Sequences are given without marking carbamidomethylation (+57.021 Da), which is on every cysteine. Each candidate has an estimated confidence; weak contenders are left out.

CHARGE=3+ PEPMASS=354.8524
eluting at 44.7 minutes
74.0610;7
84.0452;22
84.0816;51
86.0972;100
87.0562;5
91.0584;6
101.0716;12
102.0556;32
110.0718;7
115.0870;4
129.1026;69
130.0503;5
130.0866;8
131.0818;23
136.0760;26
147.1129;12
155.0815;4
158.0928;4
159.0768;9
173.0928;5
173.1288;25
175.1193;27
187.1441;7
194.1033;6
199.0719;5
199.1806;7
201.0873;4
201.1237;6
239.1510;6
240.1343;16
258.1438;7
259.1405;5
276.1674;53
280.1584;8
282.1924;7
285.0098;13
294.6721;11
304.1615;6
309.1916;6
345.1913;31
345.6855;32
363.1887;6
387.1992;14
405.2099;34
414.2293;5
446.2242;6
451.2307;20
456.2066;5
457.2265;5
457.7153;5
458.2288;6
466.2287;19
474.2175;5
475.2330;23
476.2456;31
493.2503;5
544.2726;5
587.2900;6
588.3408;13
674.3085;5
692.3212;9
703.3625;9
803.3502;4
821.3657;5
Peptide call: IKESEAETR (99%)
Mods: none; Mass error: +0.1 ppm; Matched intensity: 48%; Backbone bonds with an ion: 7 of 8; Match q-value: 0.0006; Observed mass: 1061.535 Da
Peak identities:
74.0610 → Imm-T
84.0452 → Imm-E-H2O
84.0816 → Imm-K-NH3
86.0972 → Imm-L/I
102.0556 → Imm-E
158.0928 → y1-NH3+
175.1193 → y1+
194.1033 → y3-H2O++
259.1405 → y2-NH3+
276.1674 → y2+
387.1992 → y3-H2O+
405.2099 → y3+
466.2287 → y8-H2O++
474.2175 → internal KESE
475.2330 → y8++
476.2456 → y4+
674.3085 → y6-H2O+
692.3212 → y6+
803.3502 → y7-H2O+
821.3657 → y7+

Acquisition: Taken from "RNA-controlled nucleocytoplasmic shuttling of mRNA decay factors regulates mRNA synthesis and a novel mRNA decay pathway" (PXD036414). This one is from Saccharomyces cerevisiae. Conditions of this sample: treatment: anti-FLAG pull-down (bait Xrn1-FLAG); extract: SDS-PAGE in-gel tryptic digest. Cleaved with trypsin. The instrument was Q Exactive, and the fragmentation method was HCD.